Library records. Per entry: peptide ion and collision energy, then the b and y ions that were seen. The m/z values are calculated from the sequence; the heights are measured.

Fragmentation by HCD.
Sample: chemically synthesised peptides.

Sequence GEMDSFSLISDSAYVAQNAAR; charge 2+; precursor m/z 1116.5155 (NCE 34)
175.119/722 <y1>
187.071/105 <b2>
431.236/99 <y4>
433.139/88 <b4>
520.171/106 <b5>
559.295/86 <y5>
630.332/246 <y6>
729.400/167 <y7>
892.464/425 <y8>
963.501/107 <y9>
1050.533/339 <y10>
1165.560/188 <y11>
1252.592/1000 <y12>
1365.676/537 <y13>
1478.760/113 <y14>
1565.792/192 <y15>

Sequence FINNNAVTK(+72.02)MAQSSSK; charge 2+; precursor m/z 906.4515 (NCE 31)
147.113/163 <y1>
234.145/146 <y2>
261.160/295 <b2>
321.177/202 <y3>
375.203/253 <b3>
408.209/426 <y4>
489.246/56 <b4>
536.267/272 <y5>
603.289/120 <b5>
607.305/492 <y6>
674.326/146 <b6>
719.354/95 <y13^2>
738.345/492 <y7>
746.367/6 <b13^2>
833.399/10 <b15^2>
938.461/398 <y8>
1039.509/1000 <y9>
1074.558/33 <b9>
1138.577/619 <y10>
1209.614/369 <y11>
1323.657/134 <y12>
1437.700/101 <y13>
1551.743/97 <y14>

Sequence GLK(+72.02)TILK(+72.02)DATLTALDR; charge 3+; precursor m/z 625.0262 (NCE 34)
171.113/60 <b2>
175.119/427 <y1>
288.161/9 <y5^2>
290.146/85 <y2>
344.703/8 <y6^2>
371.229/317 <b3>
403.230/193 <y3>
449.784/22 <b7^2>
472.277/148 <b4>
474.267/372 <y4>
507.298/15 <b8^2>
575.315/1000 <y5>
585.361/111 <b5>
588.317/11 <y10^2>
593.340/95 <b10^2>
688.399/547 <y6>
698.445/163 <b6>
789.446/711 <y7>
860.484/234 <y8>
898.561/42 <b7>
975.511/467 <y9>
1013.588/38 <b8>
1084.625/10 <b9>
1175.627/67 <y10>
1185.672/13 <b10>
1288.711/20 <y11>

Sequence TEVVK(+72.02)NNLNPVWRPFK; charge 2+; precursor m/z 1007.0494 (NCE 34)
147.113/95 <y1>
231.098/1000 <b2>
330.166/642 <b3>
391.234/84 <y3>
429.234/203 <b4>
547.335/210 <y4>
629.350/65 <b5>
733.414/229 <y5>
792.936/63 <y12^2>
857.436/53 <b7>
929.536/784 <y7>
970.520/52 <b8>
1043.578/349 <y8>
1156.663/233 <y9>
1270.705/233 <y10>
1384.748/403 <y11>
1584.865/283 <y12>

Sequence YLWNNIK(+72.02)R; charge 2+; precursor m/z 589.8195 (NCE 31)
175.119/225 <y1>
277.155/199 <b2>
375.235/166 <y2>
451.746/85 <y6^2>
463.234/25 <b3>
488.319/119 <y3>
508.288/10 <y7^2>
577.277/12 <b4>
602.362/254 <y4>
691.320/14 <b5>
716.405/579 <y5>
804.404/11 <b6>
902.484/1000 <y6>
1004.520/3 <b7>
1015.568/87 <y7>

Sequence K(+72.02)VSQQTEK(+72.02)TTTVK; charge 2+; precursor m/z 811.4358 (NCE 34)
147.113/156 <y1>
246.181/62 <y2>
300.192/442 <b2>
347.229/130 <y3>
387.224/249 <b3>
448.277/162 <y4>
549.324/235 <y5>
643.341/53 <b5>
749.440/230 <y6>
878.483/241 <y7>
979.531/399 <y8>
1107.589/292 <y9>
1235.648/99 <y10>
1322.680/1000 <y11>
1421.748/93 <y12>

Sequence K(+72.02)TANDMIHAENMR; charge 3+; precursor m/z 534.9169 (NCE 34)
175.119/148 <y1>
302.171/97 <b2>
306.159/30 <y2>
373.208/33 <b3>
379.174/381 <y6^2>
420.202/106 <y3>
435.716/51 <y7^2>
487.251/7 <b4>
492.234/8 <b8^2>
501.236/61 <y8^2>
549.245/195 <y4>
558.750/62 <y9^2>
602.278/67 <b5>
615.771/137 <y10^2>
620.282/650 <y5>
649.296/6 <b11^2>
651.290/258 <y11^2>
701.814/203 <y12^2>
733.319/14 <b6>
757.341/1000 <y6>
870.425/300 <y7>
1001.466/109 <y8>
1116.492/97 <y9>
1230.535/51 <y10>

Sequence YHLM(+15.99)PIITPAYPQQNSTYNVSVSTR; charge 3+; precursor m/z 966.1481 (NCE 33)
175.119/507 <y1>
301.130/420 <b2>
363.199/667 <y3>
414.214/340 <b3>
462.267/235 <y4>
549.299/899 <y5>
561.249/756 <b4>
648.367/298 <y6>
762.410/852 <y7>
771.386/278 <b6>
771.395/278 <b13^2>
790.887/806 <y14^2>
872.418/258 <y15^2>
884.470/822 <b7>
925.474/815 <y8>
985.518/519 <b8>
1026.521/578 <y9>
1113.553/1000 <y10>
1153.607/540 <b10>
1227.596/972 <y11>
1316.671/689 <b11>
1355.655/651 <y12>
1580.766/934 <y14>

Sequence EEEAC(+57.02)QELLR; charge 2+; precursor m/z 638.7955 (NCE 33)
175.119/1000 <y1>
259.092/289 <b2>
288.203/207 <y2>
388.135/117 <b3>
401.287/225 <y3>
530.330/257 <y4>
658.388/471 <y5>
818.419/806 <y6>
889.456/543 <y7>

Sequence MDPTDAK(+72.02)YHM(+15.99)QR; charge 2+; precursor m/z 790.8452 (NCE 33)
175.119/336 <y1>
247.075/183 <b2>
303.178/198 <y2>
450.213/327 <y3>
475.729/56 <y6^2>
511.248/155 <y7^2>
568.761/86 <y8^2>
587.272/558 <y4>
619.285/202 <y9^2>
631.239/98 <b6>
667.812/1000 <y10^2>
725.325/67 <y11^2>
750.335/609 <y5>
831.355/75 <b7>
950.451/243 <y6>
994.419/48 <b8>
1021.488/238 <y7>
1136.515/298 <y8>
1237.563/162 <y9>
1334.616/114 <y10>

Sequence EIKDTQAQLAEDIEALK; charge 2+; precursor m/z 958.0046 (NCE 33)
147.113/958 <y1>
243.134/82 <b2>
260.197/686 <y2>
331.234/1000 <y3>
371.229/166 <b3>
460.277/658 <y4>
486.256/58 <b4>
573.361/333 <y5>
715.362/70 <b6>
786.399/99 <b7>
914.458/137 <b8>
1455.733/151 <b13>
1672.875/223 <y15>

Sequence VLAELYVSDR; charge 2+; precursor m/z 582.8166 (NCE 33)
175.119/207 <y1>
213.160/377 <b2>
284.197/119 <b3>
290.146/21 <y2>
377.178/108 <y3>
413.239/70 <b4>
476.246/193 <y4>
639.310/453 <y5>
752.394/366 <y6>
881.436/334 <y7>
952.473/1000 <y8>
1065.557/119 <y9>

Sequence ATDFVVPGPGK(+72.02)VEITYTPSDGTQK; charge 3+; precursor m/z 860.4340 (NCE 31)
147.113/179 <y1>
173.092/91 <b2>
275.171/69 <y2>
288.119/309 <b3>
366.680/70 <y7^2>
376.219/53 <y3>
433.241/445 <y4>
435.187/405 <b4>
534.256/615 <b5>
548.267/163 <y5>
571.298/76 <b11^2>
633.324/298 <b6>
635.299/127 <y6>
732.352/1000 <y7>
833.400/606 <y8>
848.425/70 <y15^2>
973.989/655 <y18^2>
996.463/212 <y9>
1016.517/18 <b19^2>
1023.523/285 <y19^2>
1097.511/407 <y10>
1141.589/35 <b11>
1146.592/76 <y21^2>
1210.595/105 <y11>
1339.638/192 <y12>
1438.706/20 <y13>
1847.943/14 <b17>
1946.971/19 <y18>